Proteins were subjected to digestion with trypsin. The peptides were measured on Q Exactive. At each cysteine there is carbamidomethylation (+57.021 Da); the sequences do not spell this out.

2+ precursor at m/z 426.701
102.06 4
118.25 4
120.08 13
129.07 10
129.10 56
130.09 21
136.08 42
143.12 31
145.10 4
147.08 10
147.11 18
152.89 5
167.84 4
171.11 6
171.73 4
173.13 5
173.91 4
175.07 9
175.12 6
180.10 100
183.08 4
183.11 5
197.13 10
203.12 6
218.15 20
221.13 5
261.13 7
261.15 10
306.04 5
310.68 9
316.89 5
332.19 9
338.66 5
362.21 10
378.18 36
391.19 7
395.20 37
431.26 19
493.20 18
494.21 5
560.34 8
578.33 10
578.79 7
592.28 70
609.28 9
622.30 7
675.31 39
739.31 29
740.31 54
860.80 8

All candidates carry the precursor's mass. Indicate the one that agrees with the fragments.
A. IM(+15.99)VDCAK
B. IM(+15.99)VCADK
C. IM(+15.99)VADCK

A, that is, IM(+15.99)VDCAK. b and y ions matched to peaks: 7 for A, 5 for B and 5 for C.

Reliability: 99%
Annotation:
147.11 y1
218.15 y2
378.18 y3
493.20 y4
592.28 y5
739.31 y6
261.13 b2
129.10 y1-H2O
130.09 y1-NH3
675.31 y6-CH4SO
197.13 b2-CH4SO